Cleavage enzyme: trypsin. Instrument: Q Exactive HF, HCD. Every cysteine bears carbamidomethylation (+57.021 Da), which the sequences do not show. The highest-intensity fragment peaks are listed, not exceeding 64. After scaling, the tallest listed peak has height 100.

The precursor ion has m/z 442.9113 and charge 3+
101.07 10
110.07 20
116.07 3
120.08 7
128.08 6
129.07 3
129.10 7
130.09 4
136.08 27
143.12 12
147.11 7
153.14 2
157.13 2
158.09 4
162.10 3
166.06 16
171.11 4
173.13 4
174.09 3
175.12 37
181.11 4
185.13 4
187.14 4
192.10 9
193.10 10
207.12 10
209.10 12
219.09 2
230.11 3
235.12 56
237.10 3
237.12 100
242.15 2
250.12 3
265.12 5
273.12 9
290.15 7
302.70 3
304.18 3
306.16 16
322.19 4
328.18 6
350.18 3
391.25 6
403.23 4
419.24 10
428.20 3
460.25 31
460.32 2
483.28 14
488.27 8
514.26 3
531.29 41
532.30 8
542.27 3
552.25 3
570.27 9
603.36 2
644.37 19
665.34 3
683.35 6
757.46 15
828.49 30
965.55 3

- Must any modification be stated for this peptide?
  No reportable modification.

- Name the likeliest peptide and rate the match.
  TYPHAIIAGIDR, high, 99%

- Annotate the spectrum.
    175.12 y1 +R
  290.15 y2 +D
  403.23 y3 +I
  460.25 y4 +G
  531.29 y5 +A
  644.37 y6 +I
  757.46 y7 +I
  828.49 y8 +A
  965.55 y9 +H
  483.28 y9++
  265.12 b2 +TY
  250.12 b4++ +PH
  570.27 b5 +A
  683.35 b6 +I
  158.09 y1-NH3
  273.12 y2-NH3
  514.26 y5-NH3
  552.25 b5-H2O
  665.34 b6-H2O
  237.12 a2
  542.27 a5
  101.07 internal AG-CO
  129.07 internal AG
  143.12 internal GI-CO
  157.13 internal AI-CO
  171.11 internal GI
  181.11 internal HA-CO
  185.13 internal AI
  207.12 internal PH-CO
  209.10 internal HA
  235.12 internal PH
  242.15 internal IAG
  306.16 internal PHA
  322.19 internal HAI
  419.24 internal PHAI
  603.36 internal PHAIIA
  110.07 Imm-H
  136.08 Imm-Y

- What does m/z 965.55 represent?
  Peak m/z 965.55 -> y9: the last 9 residues (HAIIAGIDR), charge 1+.

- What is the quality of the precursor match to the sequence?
  m/z (calc) = 442.9103; error = +2.2 ppm.